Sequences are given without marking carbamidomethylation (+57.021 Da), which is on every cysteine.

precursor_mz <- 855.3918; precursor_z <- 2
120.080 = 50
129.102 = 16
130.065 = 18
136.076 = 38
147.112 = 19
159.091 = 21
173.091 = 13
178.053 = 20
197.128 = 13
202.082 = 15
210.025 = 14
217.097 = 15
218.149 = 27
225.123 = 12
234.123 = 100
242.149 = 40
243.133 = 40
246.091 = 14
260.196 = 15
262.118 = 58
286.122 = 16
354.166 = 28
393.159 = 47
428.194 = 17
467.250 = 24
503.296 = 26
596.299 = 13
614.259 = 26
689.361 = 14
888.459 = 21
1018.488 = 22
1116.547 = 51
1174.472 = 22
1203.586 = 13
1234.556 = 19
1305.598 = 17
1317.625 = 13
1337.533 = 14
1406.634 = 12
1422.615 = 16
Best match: NFMNSPMAQADWVAK (prob. 99%)
Error: -0.6 ppm | Explained intensity: 55% | Backbone bonds with an ion: 9 of 14 | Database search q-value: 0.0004 | Order not shown by the fragments: N1-F2, P6-M7, A8-Q9, A10-D11, W12-V13
Explained peaks: 120.080 -> imm F | 129.102 -> y1-H2O | 147.112 -> y1 | 159.091 -> imm W | 202.082 -> int NS | 218.149 -> y2 | 234.123 -> a2 | 246.091 -> int MN | 262.118 -> b2 | 393.159 -> b3 | 428.194 -> int PMAQ | 503.296 -> y4 | 614.259 -> int PMAQAD | 689.361 -> y6 | 888.459 -> y8 | 1116.547 -> y10 | 1203.586 -> y11 | 1317.625 -> y12

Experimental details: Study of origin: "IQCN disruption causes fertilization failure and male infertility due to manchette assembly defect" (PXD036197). The material is from Mus musculus. The study examines how loss of the IQ-motif protein IQCN causes sperm head defects and fertilization failure. Calmodulin was immunoprecipitated from testes of wild-type and Iqcn knockout mice (two per group) and co-precipitated proteins were quantified label-free by LC-MS to find calmodulin-binding proteins altered by IQCN loss. Recorded for this sample: strain: C57BL/6J; material: testis; time: 8 weeks of age; extract: calmodulin immunoprecipitation eluate. For digestion, trypsin was used. The measurements were made on Q Exactive HF. Processing: isotope clusters collapsed and converted to charge 1; other peaks left as measured.